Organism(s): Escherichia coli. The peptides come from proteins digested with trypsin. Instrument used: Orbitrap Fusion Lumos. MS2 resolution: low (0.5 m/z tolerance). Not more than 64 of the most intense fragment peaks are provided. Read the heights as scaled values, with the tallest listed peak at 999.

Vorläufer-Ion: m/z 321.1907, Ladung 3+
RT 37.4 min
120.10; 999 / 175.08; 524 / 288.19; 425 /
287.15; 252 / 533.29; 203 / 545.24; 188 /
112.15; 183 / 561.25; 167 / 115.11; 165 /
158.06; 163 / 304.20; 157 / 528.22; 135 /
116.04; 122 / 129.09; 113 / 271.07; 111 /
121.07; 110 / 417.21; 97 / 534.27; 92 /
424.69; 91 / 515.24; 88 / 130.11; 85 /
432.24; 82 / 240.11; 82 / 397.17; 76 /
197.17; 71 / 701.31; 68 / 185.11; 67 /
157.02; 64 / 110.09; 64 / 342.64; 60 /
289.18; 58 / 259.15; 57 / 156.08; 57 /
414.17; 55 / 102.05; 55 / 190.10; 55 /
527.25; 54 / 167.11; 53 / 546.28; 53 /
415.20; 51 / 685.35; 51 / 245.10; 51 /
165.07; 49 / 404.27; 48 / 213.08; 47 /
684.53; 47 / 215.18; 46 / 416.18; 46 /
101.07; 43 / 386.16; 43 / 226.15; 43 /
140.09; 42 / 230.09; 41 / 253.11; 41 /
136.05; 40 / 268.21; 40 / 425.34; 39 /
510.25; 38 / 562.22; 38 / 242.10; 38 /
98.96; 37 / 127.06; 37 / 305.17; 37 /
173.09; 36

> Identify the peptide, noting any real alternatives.
LFRQELR 99%

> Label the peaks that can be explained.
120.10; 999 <imm. F> / 175.08; 524 <y(1)> / 288.19; 425 <y(2)> /
287.15; 252 <?> / 533.29; 203 <?> / 545.24; 188 <y(4) or b(4)> /
112.15; 183 <?> / 561.25; 167 <?> / 115.11; 165 <?> /
158.06; 163 <y(1)-NH3> / 304.20; 157 <?> / 528.22; 135 <y(4)-NH3 or b(4)-NH3> /
116.04; 122 <?> / 129.09; 113 <?> / 271.07; 111 <y(2)-NH3> /
121.07; 110 <?> / 417.21; 97 <y(3) or b(3)> / 534.27; 92 <?> /
424.69; 91 <y(6)(2+)> / 515.24; 88 <?> / 130.11; 85 <?> /
432.24; 82 <?> / 240.11; 82 <?> / 397.17; 76 <?> /
197.17; 71 <?> / 701.31; 68 <y(5)> / 185.11; 67 <?> /
157.02; 64 <y(1)-H2O> / 110.09; 64 <?> / 342.64; 60 <?> /
289.18; 58 <?> / 259.15; 57 <?> / 156.08; 57 <?> /
414.17; 55 <?> / 102.05; 55 <?> / 190.10; 55 <?> /
527.25; 54 <?> / 167.11; 53 <?> / 546.28; 53 <?> /
415.20; 51 <?> / 685.35; 51 <?> / 245.10; 51 <?> /
165.07; 49 <?> / 404.27; 48 <?> / 213.08; 47 <?> /
684.53; 47 <?> / 215.18; 46 <?> / 416.18; 46 <?> /
101.07; 43 <?> / 386.16; 43 <?> / 226.15; 43 <?> /
140.09; 42 <?> / 230.09; 41 <?> / 253.11; 41 <?> /
136.05; 40 <?> / 268.21; 40 <?> / 425.34; 39 <?> /
510.25; 38 <?> / 562.22; 38 <?> / 242.10; 38 <?> /
98.96; 37 <?> / 127.06; 37 <?> / 305.17; 37 <?> /
173.09; 36 <?>

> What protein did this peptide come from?
CDP-diacylglycerol--serine O-phosphatidyltransferase PssA (pssA, P23830), residues 217 to 223.

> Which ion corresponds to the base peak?
The peak at m/z 120.10 is the ion imm. F, which here means the immonium ion of phenylalanine.